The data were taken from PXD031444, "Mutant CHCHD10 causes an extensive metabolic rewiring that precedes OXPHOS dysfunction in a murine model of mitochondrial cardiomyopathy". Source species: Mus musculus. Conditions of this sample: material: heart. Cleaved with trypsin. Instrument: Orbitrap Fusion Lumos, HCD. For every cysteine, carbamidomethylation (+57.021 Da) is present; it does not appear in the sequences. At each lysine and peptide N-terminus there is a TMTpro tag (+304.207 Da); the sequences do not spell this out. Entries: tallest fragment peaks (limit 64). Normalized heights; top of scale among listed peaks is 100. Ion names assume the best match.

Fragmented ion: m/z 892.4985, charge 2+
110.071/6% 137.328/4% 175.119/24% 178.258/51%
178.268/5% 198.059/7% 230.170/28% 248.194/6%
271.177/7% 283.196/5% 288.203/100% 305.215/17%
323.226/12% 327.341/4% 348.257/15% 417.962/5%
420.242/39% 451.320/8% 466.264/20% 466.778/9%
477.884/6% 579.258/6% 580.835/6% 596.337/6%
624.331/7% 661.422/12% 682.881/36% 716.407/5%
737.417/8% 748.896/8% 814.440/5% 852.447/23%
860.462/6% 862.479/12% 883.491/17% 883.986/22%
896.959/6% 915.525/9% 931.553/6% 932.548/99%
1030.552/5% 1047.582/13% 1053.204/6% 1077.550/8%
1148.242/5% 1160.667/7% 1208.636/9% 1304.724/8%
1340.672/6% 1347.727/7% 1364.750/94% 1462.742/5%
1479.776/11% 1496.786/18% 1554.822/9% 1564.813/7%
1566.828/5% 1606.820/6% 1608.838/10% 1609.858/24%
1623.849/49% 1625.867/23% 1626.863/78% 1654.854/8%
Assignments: 175.12 is y1, 271.18 is y2-NH3, 288.20 is y2, 305.22 is tag ion, 420.24 is b1, 466.78 is y5²⁺, 580.84 is y7²⁺, 596.34 is a3, 624.33 is b3, 661.42 is internal IDK, 682.88 is y9²⁺, 737.42 is b4, 748.90 is b8²⁺, 852.45 is b5, 883.49 is parent-H2O²⁺, 883.99 is parent-NH3²⁺, 915.53 is y5-NH3, 932.55 is y5, 1030.55 is y6-NH3, 1047.58 is y6, 1160.67 is y7, 1347.73 is y9-NH3, 1364.75 is y9, 1479.78 is b8-NH3, 1496.79 is b8
Best hit: DGFIDKN[Ammonia-loss]DLR
Conf.: 75%
Runners-up: none
Neutral mass: 1782.982 Da